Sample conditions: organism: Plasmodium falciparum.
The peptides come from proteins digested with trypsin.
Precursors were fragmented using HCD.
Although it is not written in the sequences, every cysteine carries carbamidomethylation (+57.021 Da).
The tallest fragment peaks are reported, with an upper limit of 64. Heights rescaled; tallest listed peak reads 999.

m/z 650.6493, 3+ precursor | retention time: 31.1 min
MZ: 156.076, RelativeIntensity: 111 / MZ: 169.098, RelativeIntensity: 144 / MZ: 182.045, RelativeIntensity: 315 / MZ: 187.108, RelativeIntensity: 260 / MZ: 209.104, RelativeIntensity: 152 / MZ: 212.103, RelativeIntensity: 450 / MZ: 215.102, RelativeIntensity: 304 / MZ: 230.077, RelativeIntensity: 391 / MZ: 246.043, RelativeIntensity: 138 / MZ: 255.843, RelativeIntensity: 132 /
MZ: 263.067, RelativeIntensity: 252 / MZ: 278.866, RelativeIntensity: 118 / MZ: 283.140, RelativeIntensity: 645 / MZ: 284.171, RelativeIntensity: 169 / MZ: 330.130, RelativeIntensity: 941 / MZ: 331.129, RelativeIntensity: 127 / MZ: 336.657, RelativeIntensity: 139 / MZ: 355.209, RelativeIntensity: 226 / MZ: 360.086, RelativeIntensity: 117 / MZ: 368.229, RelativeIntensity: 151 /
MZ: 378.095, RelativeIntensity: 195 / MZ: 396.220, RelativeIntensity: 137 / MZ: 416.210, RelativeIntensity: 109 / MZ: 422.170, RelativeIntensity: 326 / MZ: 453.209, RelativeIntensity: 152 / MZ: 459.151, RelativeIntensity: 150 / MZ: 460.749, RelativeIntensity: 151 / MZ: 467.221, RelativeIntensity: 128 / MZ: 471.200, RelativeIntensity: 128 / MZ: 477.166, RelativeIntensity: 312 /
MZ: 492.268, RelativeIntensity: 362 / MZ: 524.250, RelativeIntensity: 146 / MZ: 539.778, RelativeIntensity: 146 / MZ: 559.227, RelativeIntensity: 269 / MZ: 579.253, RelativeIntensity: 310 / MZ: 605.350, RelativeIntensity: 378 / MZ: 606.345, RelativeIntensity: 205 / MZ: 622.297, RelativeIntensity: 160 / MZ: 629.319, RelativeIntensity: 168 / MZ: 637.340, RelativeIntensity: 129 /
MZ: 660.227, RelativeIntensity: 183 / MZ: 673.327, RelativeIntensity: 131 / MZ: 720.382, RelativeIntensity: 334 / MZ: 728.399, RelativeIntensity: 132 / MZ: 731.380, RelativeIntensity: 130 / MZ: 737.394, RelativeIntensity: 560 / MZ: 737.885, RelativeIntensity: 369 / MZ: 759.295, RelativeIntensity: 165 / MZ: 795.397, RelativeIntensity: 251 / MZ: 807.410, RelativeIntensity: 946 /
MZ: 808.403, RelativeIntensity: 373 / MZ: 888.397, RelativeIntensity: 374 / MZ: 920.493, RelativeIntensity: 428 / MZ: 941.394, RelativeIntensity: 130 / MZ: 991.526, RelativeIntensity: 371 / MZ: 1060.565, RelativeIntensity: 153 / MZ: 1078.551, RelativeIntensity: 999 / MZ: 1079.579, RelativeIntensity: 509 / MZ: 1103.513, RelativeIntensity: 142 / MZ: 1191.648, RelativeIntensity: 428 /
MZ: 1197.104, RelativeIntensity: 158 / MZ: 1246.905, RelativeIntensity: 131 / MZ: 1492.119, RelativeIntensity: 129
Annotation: 187.108 (a2), 209.104 (internal-HA), 212.103 (internal-PN), 215.102 (b2), 263.067 (internal-DM(ox)), 283.140 (internal-PNA), 284.171 (y2), 330.130 (b3), 355.209 (y3), 378.095 (internal-DDM(ox)), 396.220 (internal-PNAL), 453.209 (internal-SDLH), 459.151 (b4-H2O), 460.749 (y8²⁺), 477.166 (b4), 492.268 (y4), 539.778 (y10²⁺), 605.350 (y5), 629.319 (parent-CH4SO³⁺), 720.382 (y6), 728.399 (y14-H2O²⁺), 737.394 (y14²⁺), 759.295 (b7), 807.410 (y7), 920.493 (y8), 941.394 (b9-H2O), 991.526 (y9), 1060.565 (y10-H2O), 1078.551 (y10), 1191.648 (y11)
Possible sequences:
1. VDDM(ox)PNALSALSDLHAHK (0.99)
Elemental formula: C82H132N24O29S
Precursor error: -2.7 ppm
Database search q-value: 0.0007
Precursor neutral mass: 1948.926 Da
Peptide ends: one end was not made by the enzyme